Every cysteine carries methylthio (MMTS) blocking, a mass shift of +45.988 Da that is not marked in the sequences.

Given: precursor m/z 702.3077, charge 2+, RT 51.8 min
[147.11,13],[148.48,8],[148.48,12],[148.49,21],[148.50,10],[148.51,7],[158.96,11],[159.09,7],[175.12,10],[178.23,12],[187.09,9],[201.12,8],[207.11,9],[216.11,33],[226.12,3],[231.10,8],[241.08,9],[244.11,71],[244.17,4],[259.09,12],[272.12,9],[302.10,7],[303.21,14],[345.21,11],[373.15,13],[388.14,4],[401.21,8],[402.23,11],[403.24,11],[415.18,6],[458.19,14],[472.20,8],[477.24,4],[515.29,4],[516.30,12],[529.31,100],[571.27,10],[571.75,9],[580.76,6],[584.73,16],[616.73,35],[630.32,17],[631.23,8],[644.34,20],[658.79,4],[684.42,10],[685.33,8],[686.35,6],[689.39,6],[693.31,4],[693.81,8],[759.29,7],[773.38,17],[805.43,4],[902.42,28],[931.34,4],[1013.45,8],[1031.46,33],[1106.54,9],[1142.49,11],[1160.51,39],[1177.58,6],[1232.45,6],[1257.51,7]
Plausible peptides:
* GWEEEEDPERK 99%
Modifications: none
Monoisotopic mass: 1402.6001 Da
Error: +0.5 ppm
Explained intensity: 55%
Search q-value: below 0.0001
Taxon: Mus musculus
Observed mass: 1402.601 Da
Order not shown by the fragments: G1-W2, P8-E9
Assigned peaks: 147.11 y1; 303.21 y2; 529.31 y4; 644.34 y5; 773.38 y6; 902.42 y7; 1031.46 y8; 1160.51 y9; 580.76 y9 2+; 244.11 b2; 373.15 b3; 631.23 b5; 1257.51 b10; 1013.45 y8-H2O; 1142.49 y9-H2O; 571.75 y9-H2O 2+; 216.11 a2; 693.31 prec-H2O 2+; 231.10 int EE-CO; 241.08 int EE-H2O; 259.09 int EE; 388.14 int EEE; 159.09 imm W

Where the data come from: Taxonomy: Mus musculus. The digest was prepared with trypsin. How were the ions fragmented? By HCD.